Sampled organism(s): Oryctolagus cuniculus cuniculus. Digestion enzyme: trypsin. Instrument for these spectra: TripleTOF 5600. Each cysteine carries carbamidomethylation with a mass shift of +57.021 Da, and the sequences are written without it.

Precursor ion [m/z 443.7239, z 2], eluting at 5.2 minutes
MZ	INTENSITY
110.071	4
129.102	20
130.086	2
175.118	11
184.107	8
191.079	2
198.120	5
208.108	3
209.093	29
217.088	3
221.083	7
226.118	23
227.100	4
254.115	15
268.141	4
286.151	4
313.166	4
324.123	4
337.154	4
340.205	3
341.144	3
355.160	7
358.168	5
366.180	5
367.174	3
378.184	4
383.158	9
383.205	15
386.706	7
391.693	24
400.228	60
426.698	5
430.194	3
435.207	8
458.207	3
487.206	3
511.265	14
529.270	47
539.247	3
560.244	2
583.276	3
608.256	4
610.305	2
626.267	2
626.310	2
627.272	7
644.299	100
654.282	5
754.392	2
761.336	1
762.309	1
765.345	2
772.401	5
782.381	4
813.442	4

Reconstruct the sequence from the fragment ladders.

With a charge of 2+, the precursor at m/z 443.7239 amounts to 885.433 Da as a neutral molecule.

y series, read from the C-terminus, beginning at water plus a proton (19.018):
y1 175.118: +156.100 = R
y3 400.228: +225.110 = a gap, perhaps P + Q
y4 529.270: +129.042 = E
y5 644.299: +115.029 = D
y6 772.401: +128.102 = K
From the last y ion to the intact peptide (MH+): 114.04 = N

From the N-terminus, the b series, with one proton (1.007) as its origin:
b? 358.168: +357.161 = an unassigned stretch
b? 487.206: +129.038 = E
MH+ minus water minus the last b ion: 381.22 = an unassigned stretch

From these steps alone: NKDE[225.110]R.

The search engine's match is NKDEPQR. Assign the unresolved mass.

225.110 = PQ (calculated 225.111)
Calculated mass 885.430 Da; observed 885.433 Da.

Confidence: confident
Assignments: 175.118 (y1), 209.093 (int. EP-18), 226.118 (b2-17), 227.100 (int. EP), 286.151 (y2-17), 341.144 (b3-17), 355.160 (int. EPQ), 358.168 (b3), 378.184 (y6-17(2+)), 383.205 (y3-17), 386.706 (y6(2+)), 400.228 (y3), 435.207 (prec-17(2+)), 487.206 (b4), 511.265 (y4-18), 529.270 (y4), 627.272 (y5-17), 644.299 (y5), 754.392 (y6-18), 772.401 (y6)